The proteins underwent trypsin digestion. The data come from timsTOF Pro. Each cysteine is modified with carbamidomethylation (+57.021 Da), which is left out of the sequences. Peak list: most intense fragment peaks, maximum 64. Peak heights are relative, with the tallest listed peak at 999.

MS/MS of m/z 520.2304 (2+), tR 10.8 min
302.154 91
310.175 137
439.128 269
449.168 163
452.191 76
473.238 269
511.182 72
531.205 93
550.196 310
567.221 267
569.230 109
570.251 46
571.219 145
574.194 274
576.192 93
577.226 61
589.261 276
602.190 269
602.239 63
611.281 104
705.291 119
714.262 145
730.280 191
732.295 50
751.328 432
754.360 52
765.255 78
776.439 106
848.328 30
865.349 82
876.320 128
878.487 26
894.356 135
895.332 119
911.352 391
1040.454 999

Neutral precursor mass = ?
M = (m/z − 1.00728) × 2 = 1038.446 Da.

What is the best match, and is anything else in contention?
  KCYDYYK | 0.99

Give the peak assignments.
310.175,y2
473.238,y3
751.328,y5
911.352,y6
452.191,b3
567.221,b4
730.280,b5
570.251,y4-H2O
550.196,b4-NH3
876.320,b6-NH3
439.128,internal CYD
602.190,internal CYDY

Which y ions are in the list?
y2, y3, y5 and y6.

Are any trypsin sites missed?
1 missed, following K1.

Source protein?
Undecaprenyl-diphosphatase (uppP, Q9RB37), residues 192 to 198.